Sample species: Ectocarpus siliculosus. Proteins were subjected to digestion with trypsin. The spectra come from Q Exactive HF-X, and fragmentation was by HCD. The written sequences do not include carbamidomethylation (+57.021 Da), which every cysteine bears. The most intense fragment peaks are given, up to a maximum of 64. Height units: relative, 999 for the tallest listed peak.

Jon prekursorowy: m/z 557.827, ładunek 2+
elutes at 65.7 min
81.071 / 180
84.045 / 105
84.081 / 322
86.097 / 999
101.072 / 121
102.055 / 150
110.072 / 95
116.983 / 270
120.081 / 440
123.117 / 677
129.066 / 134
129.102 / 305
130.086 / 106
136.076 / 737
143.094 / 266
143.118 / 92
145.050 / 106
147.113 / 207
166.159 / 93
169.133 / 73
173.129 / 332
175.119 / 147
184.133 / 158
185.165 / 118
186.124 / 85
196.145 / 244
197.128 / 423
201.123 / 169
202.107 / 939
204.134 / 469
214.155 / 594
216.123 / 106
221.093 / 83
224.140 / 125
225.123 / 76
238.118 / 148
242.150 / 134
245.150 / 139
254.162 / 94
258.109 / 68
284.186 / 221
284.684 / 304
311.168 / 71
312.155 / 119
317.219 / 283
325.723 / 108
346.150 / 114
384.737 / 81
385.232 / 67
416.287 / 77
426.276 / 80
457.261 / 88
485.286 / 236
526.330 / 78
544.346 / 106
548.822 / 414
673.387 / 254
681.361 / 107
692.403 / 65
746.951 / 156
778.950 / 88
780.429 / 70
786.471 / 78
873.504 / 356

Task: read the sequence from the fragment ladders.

Since the precursor at m/z 557.827 has charge 2+, its neutral mass is 1113.639 Da.

Reading from the C-terminal end, the y series starts at water plus a proton (19.018):
y1 147.113: +128.095 = K
y2 204.134: +57.021 = G
y3 317.219: +113.085 = L/I
y4 416.287: +99.068 = V
y5 544.346: +128.059 = Q
y6 673.387: +129.041 = E
y7 786.471: +113.084 = L/I
y8 873.504: +87.033 = S
Gap between the last y ion and the whole peptide (MH+): 241.14 = tentatively L/I + Q, order unknown

Result: [241.14]SLEQVLGK, incomplete where a mass is shown. L stands for leucine or isoleucine, which have the same mass.

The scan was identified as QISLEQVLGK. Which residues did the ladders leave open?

QI accounts for the 241.14 gap (calc. 241.143).
Calculated mass 1113.639 Da; observed 1113.639 Da.

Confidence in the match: 99%
What each peak is: Imm-E-H2O (84.045); Imm-K-NH3 (84.081); Imm-L/I (86.097); a1 (101.072); Imm-E (102.055); y1-H2O (129.102); y1-NH3 (130.086); y1 (147.113); y2-H2O (186.124); y2 (204.134); a2 (214.155); b2-H2O (224.140); b2-NH3 (225.123); b2 (242.150); b3-H2O (311.168); b3-NH3 (312.155); y3 (317.219); y7-H2O(2+) (384.737); y4 (416.287); y9-NH3(2+) (485.286); y5 (544.346); precursor-H2O(2+) (548.822); y6 (673.387); b6-H2O (681.361); b7-H2O (780.429); y7 (786.471); y8 (873.504)